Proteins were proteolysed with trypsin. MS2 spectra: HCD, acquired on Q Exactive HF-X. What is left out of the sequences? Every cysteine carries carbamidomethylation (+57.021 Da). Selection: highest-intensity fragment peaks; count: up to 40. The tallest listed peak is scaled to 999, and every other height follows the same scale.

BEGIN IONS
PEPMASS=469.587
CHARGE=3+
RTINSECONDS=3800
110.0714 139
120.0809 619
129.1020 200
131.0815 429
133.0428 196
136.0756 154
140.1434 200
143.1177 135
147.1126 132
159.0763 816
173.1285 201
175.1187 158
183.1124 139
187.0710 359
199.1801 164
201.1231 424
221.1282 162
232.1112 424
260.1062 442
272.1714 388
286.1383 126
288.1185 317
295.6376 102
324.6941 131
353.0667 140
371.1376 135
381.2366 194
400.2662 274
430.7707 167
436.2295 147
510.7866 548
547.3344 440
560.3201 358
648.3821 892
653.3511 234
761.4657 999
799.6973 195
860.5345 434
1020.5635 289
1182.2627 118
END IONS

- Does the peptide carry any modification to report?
  None to report.

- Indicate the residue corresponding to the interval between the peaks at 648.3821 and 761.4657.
  Taking the difference yields 113.0836, in agreement with leucine or isoleucine (L/I), residue mass 113.0841.

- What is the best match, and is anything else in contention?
  TGEVCVLTFKPR 99%

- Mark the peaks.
  175.12 y1
272.17 y2
400.27 y3
547.33 y4
648.38 y5
324.69 y5^2
761.47 y6
381.24 y6^2
860.53 y7
430.77 y7^2
1020.56 y8
510.79 y8^2
560.32 y9^2
653.35 y11^2
159.08 b2
288.12 b3
131.08 a2
187.07 internal GE
232.11 internal VC-28
260.11 internal VC
286.14 internal GEV
120.08 imm F
133.04 imm C(cam)

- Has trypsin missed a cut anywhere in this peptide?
  No.

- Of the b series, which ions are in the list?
  b2 and b3.

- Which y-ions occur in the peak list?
  y1, y2, y3, y4, y5, y6, y7, y8, y9 and y11.

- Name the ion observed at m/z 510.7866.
  Ion y8^2 is the peak at m/z 510.7866: the last 8 residues (CVLTFKPR), charge 2+.